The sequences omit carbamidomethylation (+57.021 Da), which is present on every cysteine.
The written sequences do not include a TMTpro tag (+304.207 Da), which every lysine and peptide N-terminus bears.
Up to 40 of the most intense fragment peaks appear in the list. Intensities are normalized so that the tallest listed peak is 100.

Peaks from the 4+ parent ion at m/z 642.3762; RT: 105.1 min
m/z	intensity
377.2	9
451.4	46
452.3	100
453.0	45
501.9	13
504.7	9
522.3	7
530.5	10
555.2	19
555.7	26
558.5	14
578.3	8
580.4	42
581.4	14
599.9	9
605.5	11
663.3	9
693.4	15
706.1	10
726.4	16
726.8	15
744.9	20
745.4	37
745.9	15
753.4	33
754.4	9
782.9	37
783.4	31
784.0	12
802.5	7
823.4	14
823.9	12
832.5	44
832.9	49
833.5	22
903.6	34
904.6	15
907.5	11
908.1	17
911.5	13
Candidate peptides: {"STM[+15.9949]LPGTCLGLLVPILEK": "90%"}
Modifications: oxidation on M3
Intensity explained: 53%
Source protein: GDP-mannose 6-dehydrogenase (KY5_0166c, A0A291Q116)
Residues: 126-143
Residues whose order the peaks leave open: S1-L4, P5-L11, P14-I15
Assignments: 451.4 (y1), 580.4 (y2), 693.4 (y3), 903.6 (y5), 452.3 (y5(2+)), 501.9 (y6(2+)), 558.5 (y7(2+)), 753.4 (b4), 726.4 (b11(2+)), 782.9 (b12(2+)), 832.9 (b13(2+)), 823.4 (b13-18(2+)), 907.5 (b6 or y14(2+)), 581.4 (y2 iso1), 754.4 (b4 iso1), 904.6 (y5 iso1)

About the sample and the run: Species sampled: Streptomyces formicae. Recorded for this sample: material: whole-cell biomass; medium: SFM agar; time: 5 days growth. Peptides were produced with trypsin as the protease. Mass spectrometer Orbitrap Eclipse, fragmentation CID. Expect fragment mass errors of up to 0.5 m/z.